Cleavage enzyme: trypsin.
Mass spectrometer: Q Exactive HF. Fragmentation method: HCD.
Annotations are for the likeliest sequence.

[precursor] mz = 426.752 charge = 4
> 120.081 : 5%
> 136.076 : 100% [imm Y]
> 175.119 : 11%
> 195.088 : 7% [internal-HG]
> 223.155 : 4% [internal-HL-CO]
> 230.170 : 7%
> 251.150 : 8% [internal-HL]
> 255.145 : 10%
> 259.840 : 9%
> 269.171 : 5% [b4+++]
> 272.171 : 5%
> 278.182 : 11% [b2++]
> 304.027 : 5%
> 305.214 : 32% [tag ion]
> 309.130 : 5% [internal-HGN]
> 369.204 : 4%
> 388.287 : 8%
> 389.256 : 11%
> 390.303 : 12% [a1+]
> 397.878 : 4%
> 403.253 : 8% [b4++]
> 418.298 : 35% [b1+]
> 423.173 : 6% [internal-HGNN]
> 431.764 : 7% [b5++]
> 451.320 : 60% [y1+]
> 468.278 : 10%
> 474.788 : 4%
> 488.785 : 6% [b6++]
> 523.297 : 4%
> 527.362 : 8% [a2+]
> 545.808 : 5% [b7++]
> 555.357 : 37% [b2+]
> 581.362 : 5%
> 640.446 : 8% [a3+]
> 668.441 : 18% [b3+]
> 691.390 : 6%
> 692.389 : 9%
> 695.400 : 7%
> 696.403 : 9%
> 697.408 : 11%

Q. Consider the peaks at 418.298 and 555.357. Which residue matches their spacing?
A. That is a gap of 137.059, so it matches histidine (H) (residue mass 137.059).

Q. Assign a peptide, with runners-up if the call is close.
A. [+304.2071]-IHLHGNNYK[+304.2071]
ID confidence: confident, 99%

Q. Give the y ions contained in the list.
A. y1.

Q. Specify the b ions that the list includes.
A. b1, b2, b3, b4, b5, b6 and b7.